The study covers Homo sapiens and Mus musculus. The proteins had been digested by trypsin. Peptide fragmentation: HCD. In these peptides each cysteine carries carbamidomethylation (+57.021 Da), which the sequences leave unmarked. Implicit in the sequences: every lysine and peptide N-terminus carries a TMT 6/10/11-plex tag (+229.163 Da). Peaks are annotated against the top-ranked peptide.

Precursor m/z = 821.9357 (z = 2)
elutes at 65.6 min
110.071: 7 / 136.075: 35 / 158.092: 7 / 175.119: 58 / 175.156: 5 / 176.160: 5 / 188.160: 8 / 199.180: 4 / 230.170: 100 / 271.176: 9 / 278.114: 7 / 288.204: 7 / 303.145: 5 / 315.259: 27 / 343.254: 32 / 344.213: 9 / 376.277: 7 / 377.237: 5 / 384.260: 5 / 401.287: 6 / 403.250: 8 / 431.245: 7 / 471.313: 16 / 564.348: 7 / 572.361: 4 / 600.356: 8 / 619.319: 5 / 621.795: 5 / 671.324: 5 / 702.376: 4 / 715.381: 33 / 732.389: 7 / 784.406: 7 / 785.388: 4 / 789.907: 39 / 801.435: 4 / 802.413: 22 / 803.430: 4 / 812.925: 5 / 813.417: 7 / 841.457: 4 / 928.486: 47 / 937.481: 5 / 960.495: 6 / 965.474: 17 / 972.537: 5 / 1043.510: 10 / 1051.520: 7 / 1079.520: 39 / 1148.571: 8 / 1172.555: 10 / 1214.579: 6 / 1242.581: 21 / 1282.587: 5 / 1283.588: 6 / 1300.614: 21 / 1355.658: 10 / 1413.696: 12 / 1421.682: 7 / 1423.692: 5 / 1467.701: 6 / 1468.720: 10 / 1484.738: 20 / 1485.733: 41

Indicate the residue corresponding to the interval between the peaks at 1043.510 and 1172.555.
A residue mass of 129.043, that of glutamate (E), matches the observed gap of 129.045.

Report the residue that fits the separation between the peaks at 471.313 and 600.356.
The match is glutamate (E): gap 129.043, residue mass 129.043.

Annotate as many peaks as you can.
175.119 = y1 | 288.204 = y2 | 401.287 = y3 | 564.348 = y4 | 841.457 = y6 | 928.486 = y7 | 1043.510 = y8 | 1172.555 = y9 | 1300.614 = y10 | 343.254 = b1 | 471.313 = b2 | 600.356 = b3 | 715.381 = b4 | 802.413 = b5 | 965.474 = b6 | 1079.520 = b7 | 1242.581 = b8 | 1355.658 = b9 | 158.092 = y1-NH3 | 271.176 = y2-NH3 | 384.260 = y3-NH3 | 1283.588 = y10-NH3 | 784.406 = b5-H2O | 785.388 = b5-NH3 | 315.259 = a1 | 572.361 = a3 | 937.481 = a6 | 1051.520 = a7 | 1214.579 = a8 | 812.925 = parent-H2O++ | 813.417 = parent-NH3++ | 278.114 = internal-YN | 136.075 = Imm-Y | 230.170 = cleaved tag

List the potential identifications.
LQEDSYNYLIR (99%)